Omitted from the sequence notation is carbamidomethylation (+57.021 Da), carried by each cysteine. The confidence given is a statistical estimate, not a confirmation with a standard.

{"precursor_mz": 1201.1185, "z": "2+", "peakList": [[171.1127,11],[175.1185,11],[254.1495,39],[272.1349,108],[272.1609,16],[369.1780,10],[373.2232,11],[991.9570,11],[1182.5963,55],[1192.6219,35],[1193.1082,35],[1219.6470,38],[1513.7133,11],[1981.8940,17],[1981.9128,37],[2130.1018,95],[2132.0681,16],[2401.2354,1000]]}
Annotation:
ion	m/z
y1	175.1185
y11	1219.6470
y20	2130.1018
b2	272.1349
b11	1182.5963
p	2401.2354
Shortlist:
#1 RDPNLAVGLMDVVELANGQAYR, probability 0.60
Neutral mass: 2400.222 Da

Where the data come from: The sample was sourced from Nitrososphaera viennensis EN76. The sample: strain: EN76; material: cells; treatment: copper limitation (TETA chelator); time: 13 days; extract: TRIzol protein extract. The digestion used trypsin. Mass spectrometer used: Q Exactive Plus. These are deconvoluted peaks, so an ion of higher charge, the precursor included, can appear at its 1+ m/z.